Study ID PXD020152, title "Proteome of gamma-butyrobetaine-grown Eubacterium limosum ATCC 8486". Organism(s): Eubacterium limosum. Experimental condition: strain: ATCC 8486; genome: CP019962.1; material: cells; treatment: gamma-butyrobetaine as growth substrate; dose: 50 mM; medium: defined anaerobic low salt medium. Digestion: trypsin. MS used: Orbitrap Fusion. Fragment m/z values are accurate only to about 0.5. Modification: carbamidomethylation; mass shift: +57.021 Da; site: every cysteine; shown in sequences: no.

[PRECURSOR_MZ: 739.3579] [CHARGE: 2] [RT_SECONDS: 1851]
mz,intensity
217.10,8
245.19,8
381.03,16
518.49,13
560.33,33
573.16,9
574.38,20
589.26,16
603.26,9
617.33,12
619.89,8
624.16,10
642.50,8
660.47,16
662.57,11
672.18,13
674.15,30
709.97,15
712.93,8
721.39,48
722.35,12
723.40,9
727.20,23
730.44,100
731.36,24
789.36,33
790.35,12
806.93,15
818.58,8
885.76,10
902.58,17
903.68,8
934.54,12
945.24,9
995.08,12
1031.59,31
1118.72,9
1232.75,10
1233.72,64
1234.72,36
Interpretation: MLN[Deamidated]SEIEAAIEEK (98%)
Modified residues: deamidation on N3
Elemental formula: C62H104N14O25S
Mass error: -0.4 ppm
Matched intensity: 56%
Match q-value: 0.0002
Precursor neutral mass: 1476.701 Da
Order not fixed by the main ion series: I10-K13
Fragment matches:
y4 518.49
y5 589.26
y6 660.47
y7 789.36
y8 902.58
y9 1031.59
y10 1118.72
y11 1233.72
y11++ 617.33
y12++ 674.15
b2 245.19
b7 818.58
y6-H2O 642.50
a2 217.10
prec-H2O++ 730.44
y7 iso1 790.35
y8 iso1 903.68
y11 iso1 1234.72